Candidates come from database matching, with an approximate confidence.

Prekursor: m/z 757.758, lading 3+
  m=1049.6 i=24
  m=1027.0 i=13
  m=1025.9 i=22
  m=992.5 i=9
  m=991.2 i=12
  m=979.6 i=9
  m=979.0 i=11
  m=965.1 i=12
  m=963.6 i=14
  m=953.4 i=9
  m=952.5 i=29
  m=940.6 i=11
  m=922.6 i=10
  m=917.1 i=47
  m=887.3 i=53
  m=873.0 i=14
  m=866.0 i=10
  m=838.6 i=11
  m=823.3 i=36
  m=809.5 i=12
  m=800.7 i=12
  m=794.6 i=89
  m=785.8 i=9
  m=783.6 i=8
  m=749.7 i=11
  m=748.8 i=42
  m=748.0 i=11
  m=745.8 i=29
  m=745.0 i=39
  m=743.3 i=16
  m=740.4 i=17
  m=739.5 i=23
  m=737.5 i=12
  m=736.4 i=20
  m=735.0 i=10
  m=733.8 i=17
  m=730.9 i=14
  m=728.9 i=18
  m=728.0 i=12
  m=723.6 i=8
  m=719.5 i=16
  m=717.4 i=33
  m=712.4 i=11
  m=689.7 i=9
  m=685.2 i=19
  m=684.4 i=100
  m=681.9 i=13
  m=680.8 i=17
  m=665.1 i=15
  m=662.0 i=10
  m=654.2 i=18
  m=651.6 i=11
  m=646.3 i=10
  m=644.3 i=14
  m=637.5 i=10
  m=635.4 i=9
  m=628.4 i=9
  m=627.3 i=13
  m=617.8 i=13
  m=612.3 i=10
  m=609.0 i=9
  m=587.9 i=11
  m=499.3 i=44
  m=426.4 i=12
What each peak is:
y4 499.3
y5 627.3
y6 684.4
y7 783.6
y11++ 617.8
y13++ 717.4
y15++ 809.5
y16++ 866.0
y17++ 922.6
y18++ 979.0
b8 838.6
b11++ 587.9
b13++ 680.8
b14++ 745.0
b15++ 794.6
b16++ 823.3
b17++ 887.3
y6 isotope 685.2
Plausible peptides:
1. NSILLLLAAQHADQVGQPQVR [confident, 99%]
Mods: none
Chemical formula: C99H167N31O30
Explained intensity: 43%
Bonds covered: 12 of 20
Species: Acidithiobacillus caldus
Neutral mass: 2270.252 Da
Order taken from the database: N1-I3, L7-A8, A9-Q10, A12-D13, P18-R21

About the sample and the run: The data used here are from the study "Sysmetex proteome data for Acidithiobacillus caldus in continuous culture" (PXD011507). The analysed material came from Acidithiobacillus caldus. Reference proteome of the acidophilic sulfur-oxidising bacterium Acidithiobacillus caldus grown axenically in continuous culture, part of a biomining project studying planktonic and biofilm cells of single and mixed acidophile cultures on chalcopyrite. Sample conditions: strain: DSM 8584; genome: GCF_000175575.2; setting: axenic continuous culture, 38 °C; medium: Mackintosh basal salt medium with 5 mM potassium tetrathionate, pH 2.0. Proteolysis was carried out with trypsin. Measured on LTQ Orbitrap Elite (CID). Fragment masses are of low resolution, good to about 0.5 m/z.